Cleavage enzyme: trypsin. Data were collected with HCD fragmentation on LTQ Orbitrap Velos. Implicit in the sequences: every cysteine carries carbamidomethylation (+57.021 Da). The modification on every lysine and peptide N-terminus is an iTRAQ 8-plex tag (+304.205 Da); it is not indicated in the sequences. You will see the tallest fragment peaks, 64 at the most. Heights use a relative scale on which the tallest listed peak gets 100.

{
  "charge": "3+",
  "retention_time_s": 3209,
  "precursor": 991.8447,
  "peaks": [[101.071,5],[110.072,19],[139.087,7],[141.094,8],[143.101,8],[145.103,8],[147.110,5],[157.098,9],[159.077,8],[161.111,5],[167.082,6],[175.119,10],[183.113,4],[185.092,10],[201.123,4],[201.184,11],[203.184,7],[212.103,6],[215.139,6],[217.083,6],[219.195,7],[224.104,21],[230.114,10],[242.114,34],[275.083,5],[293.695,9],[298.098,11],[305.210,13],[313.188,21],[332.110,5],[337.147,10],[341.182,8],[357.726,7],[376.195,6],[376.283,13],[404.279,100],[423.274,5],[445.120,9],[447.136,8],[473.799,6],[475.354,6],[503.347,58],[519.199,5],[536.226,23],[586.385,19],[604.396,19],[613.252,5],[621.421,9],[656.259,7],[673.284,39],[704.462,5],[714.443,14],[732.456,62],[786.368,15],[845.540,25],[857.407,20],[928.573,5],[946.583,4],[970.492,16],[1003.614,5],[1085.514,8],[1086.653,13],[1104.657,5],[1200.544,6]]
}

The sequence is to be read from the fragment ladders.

The precursor's neutral mass is 2972.512 Da, given m/z 991.8447 and charge 3+.

The y ladder begins at 19.018 (water plus a proton) and is read from the C-terminus:
y1 175.119: +156.101 = R
y3 376.195: +201.076 = maybe N + S; order not shown
y4 536.226: +160.031 = C(+57.02)
y5 673.284: +137.058 = H
y6 786.368: +113.084 = L/I
y7 857.407: +71.039 = A
y8 970.492: +113.085 = L/I
y9 1085.514: +115.022 = D
y10 1200.544: +115.030 = D
MH+ minus the last y ion: 1772.98 = a gap that this step does not resolve

b series (read from the N-terminus; start 1.007, a proton):
b1 404.279: +403.272 = V with the terminal +304.21
b2 503.347: +99.068 = V
b3 604.396: +101.049 = T
b4 732.456: +128.060 = Q
b5 845.540: +113.084 = L/I
b6 946.583: +101.043 = T
b7 1003.614: +57.031 = G
b8 1104.657: +101.043 = T

Joining the ladders at b 1104.657 and y 1200.544: 669.33 = a gap that this step does not resolve

These singly charged ions give only part of the sequence: VVTQLTGT[669.33 Da]DDLALHC[201.076 Da]R. Read L as L or I.

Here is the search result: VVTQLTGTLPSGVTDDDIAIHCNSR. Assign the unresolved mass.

LPSGVTD weighs 669.333, for the gap of 669.33.
NS weighs 201.075, for the gap of 201.076.
Its calculated mass is 2972.518 Da, and the precursor gives 2972.512.

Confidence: 99%
Identified fragments: 175.119: y1, 376.195: y3, 536.226: y4, 673.284: y5, 337.147: y5++, 786.368: y6, 857.407: y7, 970.492: y8, 1085.514: y9, 1200.544: y10, 404.279: b1, 503.347: b2, 604.396: b3, 732.456: b4, 845.540: b5, 946.583: b6, 1003.614: b7, 1104.657: b8, 519.199: y4-NH3, 656.259: y5-NH3, 586.385: b3-H2O, 714.443: b4-H2O, 928.573: b6-H2O, 1086.653: b8-H2O, 376.283: a1, 475.354: a2, 704.462: a4, 157.098: internal GV, 159.077: internal TG, 167.082: internal PS-H2O, 183.113: internal VT-H2O, 185.092: internal PS, 201.123: internal VT, 212.103: internal TQ-H2O, 215.139: internal LT, 217.083: internal TD, 224.104: internal PSG-H2O, 230.114: internal TQ, 242.114: internal PSG, 275.083: internal CN, 298.098: internal HC, 332.110: internal TDD, 341.182: internal PSGV, 447.136: internal TDDD, 101.071: Imm-Q, 110.072: Imm-H, 305.210: tag ion